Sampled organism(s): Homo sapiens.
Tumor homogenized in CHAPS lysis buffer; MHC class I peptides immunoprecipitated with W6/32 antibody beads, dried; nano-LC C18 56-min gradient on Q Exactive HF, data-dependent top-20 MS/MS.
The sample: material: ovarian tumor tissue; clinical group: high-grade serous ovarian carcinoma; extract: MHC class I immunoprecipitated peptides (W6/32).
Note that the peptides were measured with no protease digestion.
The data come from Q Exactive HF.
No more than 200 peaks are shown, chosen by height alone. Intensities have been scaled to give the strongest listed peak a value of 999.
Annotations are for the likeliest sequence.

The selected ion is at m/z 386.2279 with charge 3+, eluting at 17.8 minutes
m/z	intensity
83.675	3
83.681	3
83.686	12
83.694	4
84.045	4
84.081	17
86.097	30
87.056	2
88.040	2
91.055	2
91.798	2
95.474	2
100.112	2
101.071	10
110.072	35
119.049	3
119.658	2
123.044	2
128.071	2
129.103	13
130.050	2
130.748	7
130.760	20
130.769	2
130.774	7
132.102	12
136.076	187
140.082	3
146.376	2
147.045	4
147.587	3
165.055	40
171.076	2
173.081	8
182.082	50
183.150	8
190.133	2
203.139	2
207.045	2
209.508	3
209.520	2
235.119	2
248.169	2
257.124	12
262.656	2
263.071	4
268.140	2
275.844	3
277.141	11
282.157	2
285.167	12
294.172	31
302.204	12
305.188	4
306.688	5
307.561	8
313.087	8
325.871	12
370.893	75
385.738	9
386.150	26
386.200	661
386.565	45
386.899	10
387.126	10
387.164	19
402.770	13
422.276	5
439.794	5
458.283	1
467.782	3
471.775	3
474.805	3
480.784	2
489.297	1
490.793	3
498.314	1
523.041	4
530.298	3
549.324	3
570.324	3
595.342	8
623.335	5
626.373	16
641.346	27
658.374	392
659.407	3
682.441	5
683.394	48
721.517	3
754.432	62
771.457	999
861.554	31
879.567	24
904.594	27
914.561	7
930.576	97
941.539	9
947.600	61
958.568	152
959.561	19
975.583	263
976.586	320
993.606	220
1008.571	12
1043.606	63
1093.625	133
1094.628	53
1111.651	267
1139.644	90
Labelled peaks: 182.082 is y1 +Y | 147.587 is b2++ +HR | 402.770 is b6++ | 861.554 is b7 +G | 277.141 is b2-NH3 | 659.407 is b5-NH3 | 422.276 is b7-H2O++ | 958.568 is b8-NH3 | 84.081 is immonium K-NH3 | 86.097 is immonium L/I | 87.056 is immonium N | 110.072 is immonium H | 136.076 is immonium Y
Top candidate: HRLLRKGNY
Estimated probability: 0.99
Modifications: none; Calculated monoisotopic mass: 1155.6625 Da; Error: -0.6 ppm; Measured neutral mass: 1155.662 Da; Residues the ladder does not order: H1-R2, L3-K6